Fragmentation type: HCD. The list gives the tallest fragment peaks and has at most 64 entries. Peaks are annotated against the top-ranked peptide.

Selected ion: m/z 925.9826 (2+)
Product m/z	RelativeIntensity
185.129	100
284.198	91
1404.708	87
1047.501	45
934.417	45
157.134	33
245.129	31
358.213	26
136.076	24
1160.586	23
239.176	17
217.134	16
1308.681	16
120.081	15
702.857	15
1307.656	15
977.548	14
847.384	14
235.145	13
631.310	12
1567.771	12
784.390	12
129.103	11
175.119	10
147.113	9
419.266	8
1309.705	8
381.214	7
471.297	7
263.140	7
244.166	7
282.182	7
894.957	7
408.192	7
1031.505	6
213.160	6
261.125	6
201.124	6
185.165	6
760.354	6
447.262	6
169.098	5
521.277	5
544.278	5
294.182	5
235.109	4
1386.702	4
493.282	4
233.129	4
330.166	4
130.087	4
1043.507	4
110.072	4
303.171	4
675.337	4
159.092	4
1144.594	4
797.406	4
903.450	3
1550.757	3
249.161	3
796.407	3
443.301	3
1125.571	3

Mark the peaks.
y1 +K 147.113
y2 +F 294.182
y3 +S 381.214
y4 +Y 544.278
y5 +S 631.310
y6 +E 760.354
y7 +S 847.384
y8 +S 934.417
y9 +I 1047.501
y10 +I 1160.586
y11 +F 1307.656
y12 +P 1404.708
y12^2+ 702.857
y13 +Y 1567.771
y13^2+ 784.390
b2 +AI 185.129
b3 +V 284.198
b4 +Y 447.262
y1-H2O 129.103
y1-NH3 130.087
y12-H2O 1386.702
y13-NH3 1550.757
a2 157.134
a4 419.266
internal IV-CO 185.165
internal IS 201.124
internal IV 213.160
internal PF-CO 217.134
internal YP-CO 233.129
internal SF 235.109
internal VY-CO 235.145
internal PF 245.129
internal YP 261.125
internal VY 263.140
internal PFI 358.213
internal YPF 408.192
internal PFII 471.297
internal YPFI 521.277
imm F 120.081
imm Y 136.076

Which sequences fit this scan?
AIVYPFIISSESYSFK [0.99]

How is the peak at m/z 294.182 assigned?
It is y2 at m/z 294.182: the last 2 residues (FK), charge 1+.

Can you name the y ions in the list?
y1, y2, y3, y4, y5, y6, y7, y8, y9, y10, y11, y12 and y13.